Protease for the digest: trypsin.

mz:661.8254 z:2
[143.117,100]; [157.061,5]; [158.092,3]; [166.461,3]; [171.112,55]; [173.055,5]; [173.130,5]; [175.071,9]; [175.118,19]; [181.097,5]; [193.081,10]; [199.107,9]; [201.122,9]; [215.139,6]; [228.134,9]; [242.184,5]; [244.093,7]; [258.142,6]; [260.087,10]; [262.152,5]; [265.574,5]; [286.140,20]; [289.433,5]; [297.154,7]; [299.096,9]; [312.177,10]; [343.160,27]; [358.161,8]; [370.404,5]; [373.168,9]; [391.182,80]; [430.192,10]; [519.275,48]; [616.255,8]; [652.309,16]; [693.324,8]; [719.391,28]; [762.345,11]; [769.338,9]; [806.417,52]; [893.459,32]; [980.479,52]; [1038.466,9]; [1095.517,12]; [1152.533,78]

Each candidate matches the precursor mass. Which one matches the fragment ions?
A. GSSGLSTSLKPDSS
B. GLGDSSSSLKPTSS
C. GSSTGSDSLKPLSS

The peptide is GLGDSSSSLKPTSS (B).

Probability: 99%
Assignments:
- a2, 143.117
- b2, 171.112
- GD internal, 173.055
- SL-CO internal, 173.130
- y2-H2O, 175.071
- PT-H2O internal, 181.097
- y2, 193.081
- PT internal, 199.107
- SL internal, 201.122
- b3, 228.134
- LK internal, 242.184
- GDS internal, 260.087
- LGD internal, 286.140
- b4, 343.160
- y4-H2O, 373.168
- y4, 391.182
- b5, 430.192
- y5, 519.275
- y7, 719.391
- y8, 806.417
- y9, 893.459
- y10, 980.479
- y11, 1095.517
- y12, 1152.533